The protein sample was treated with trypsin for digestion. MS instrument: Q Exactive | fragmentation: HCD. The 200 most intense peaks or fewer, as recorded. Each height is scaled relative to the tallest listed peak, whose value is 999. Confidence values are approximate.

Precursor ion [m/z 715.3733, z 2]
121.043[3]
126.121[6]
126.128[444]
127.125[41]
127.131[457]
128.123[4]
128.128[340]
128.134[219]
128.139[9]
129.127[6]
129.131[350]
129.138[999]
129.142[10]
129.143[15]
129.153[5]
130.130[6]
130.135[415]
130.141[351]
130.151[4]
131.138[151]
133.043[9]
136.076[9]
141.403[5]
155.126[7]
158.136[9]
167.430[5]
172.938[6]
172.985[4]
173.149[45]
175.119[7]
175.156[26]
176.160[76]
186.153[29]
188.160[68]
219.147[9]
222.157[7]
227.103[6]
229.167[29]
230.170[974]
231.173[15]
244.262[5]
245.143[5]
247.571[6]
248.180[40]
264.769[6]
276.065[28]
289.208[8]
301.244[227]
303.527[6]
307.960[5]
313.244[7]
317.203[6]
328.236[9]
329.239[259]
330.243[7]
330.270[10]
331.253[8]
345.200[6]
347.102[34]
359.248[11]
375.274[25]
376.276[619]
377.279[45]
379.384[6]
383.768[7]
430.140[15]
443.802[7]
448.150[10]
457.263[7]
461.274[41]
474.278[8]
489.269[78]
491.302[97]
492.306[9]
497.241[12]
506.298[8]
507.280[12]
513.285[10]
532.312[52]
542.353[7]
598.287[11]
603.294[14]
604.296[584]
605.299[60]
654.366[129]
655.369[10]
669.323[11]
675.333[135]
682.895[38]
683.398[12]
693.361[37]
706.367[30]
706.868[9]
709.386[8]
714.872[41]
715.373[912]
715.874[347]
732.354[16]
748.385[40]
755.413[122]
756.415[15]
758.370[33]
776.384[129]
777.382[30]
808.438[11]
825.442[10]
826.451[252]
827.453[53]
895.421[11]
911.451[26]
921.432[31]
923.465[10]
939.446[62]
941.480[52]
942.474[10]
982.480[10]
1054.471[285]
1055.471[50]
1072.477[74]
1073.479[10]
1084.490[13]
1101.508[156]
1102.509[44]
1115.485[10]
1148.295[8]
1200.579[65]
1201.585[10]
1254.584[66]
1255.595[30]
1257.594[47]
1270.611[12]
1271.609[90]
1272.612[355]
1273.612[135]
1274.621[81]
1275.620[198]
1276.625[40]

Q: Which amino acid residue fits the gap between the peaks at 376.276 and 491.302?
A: Observed difference: 115.026. Matching residue: aspartate (D). Residue mass: 115.027.

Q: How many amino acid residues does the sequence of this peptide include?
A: 8 residues in total.

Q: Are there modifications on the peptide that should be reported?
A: Yes, it carries a TMT 6/10/11-plex tag on the N-terminus, carbamidomethylation on C2 and a TMT 6/10/11-plex tag on K8.

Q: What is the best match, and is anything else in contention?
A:
  (tmt)-VC(cam)DATYDK(tmt) (0.99)

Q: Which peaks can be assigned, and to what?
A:
y1: 376.276
y2: 491.302
y3: 654.366
y4: 755.413
y5: 826.451
y6: 941.480
y7: 1101.508
b1: 329.239
b2: 489.269
b3: 604.296
b4: 675.333
b5: 776.384
b6: 939.446
b7: 1054.471
y1-17: 359.248
y2-17: 474.278
y5-18: 808.438
y6-18: 923.465
y7-17: 1084.490
b5-18: 758.370
b6-18: 921.432
a1: 301.244
a2: 461.274
a5: 748.385
a6: 911.451
p-18^2+: 706.367
p^2+: 715.373
internal C(cam)D: 276.065
internal C(cam)DA: 347.102
internal C(cam)DAT: 448.150
Imm-C(cam): 133.043
Imm-Y: 136.076
cleaved tag: 230.170
reporter: 126.121
reporter: 126.128
reporter: 127.125
reporter: 127.131
reporter: 128.123
reporter: 128.128
reporter: 128.134
reporter: 128.139
reporter: 129.127
reporter: 129.131
reporter: 129.138
reporter: 129.142
reporter: 129.143
reporter: 130.130
reporter: 130.135
reporter: 130.141
reporter: 131.138
cleaved tag isotope: 231.173
b1 isotope: 330.243
y1 isotope: 377.279
y2 isotope: 492.306
b3 isotope: 605.299
y3 isotope: 655.369
p-18^2+ isotope: 706.868
p^2+ isotope: 715.874
y4 isotope: 756.415
b5 isotope: 777.382
y5 isotope: 827.453
b7 isotope: 1055.471
y7 isotope: 1102.509

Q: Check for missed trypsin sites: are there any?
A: None.

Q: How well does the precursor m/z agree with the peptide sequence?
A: With a calculated m/z of 715.3735, the error comes to -0.3 ppm.

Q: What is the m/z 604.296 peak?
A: The ion observed at m/z 604.296 is b3. It represents the first 3 residues (VCD), charge 1+.